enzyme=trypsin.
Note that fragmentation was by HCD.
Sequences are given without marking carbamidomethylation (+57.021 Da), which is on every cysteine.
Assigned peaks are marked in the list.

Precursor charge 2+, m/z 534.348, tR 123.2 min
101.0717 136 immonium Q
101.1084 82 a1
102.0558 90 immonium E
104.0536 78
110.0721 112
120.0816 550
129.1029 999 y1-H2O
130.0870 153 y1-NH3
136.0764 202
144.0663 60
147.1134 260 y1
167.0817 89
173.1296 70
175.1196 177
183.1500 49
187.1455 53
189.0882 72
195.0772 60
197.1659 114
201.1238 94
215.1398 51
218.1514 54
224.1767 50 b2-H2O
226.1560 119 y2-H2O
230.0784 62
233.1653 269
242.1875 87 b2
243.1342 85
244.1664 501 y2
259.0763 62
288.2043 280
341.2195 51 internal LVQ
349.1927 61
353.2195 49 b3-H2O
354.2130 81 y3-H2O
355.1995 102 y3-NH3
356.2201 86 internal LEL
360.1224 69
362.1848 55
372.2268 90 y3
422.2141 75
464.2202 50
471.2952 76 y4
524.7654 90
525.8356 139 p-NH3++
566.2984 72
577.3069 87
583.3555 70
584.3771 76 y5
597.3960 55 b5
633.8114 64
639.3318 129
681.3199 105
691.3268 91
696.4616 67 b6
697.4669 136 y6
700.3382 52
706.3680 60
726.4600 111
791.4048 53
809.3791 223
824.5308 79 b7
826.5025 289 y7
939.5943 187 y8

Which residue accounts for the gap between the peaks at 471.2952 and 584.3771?
Gap 113.0819: leucine or isoleucine (L/I), residue mass 113.0841.

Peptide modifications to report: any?
No, there is none to report.

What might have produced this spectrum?
KLELLVQPK
Est. probability: 99%

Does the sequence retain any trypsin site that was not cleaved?
1, namely after K1.

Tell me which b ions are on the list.
b2, b5, b6 and b7.

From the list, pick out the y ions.
y1, y2, y3, y4, y5, y6, y7 and y8.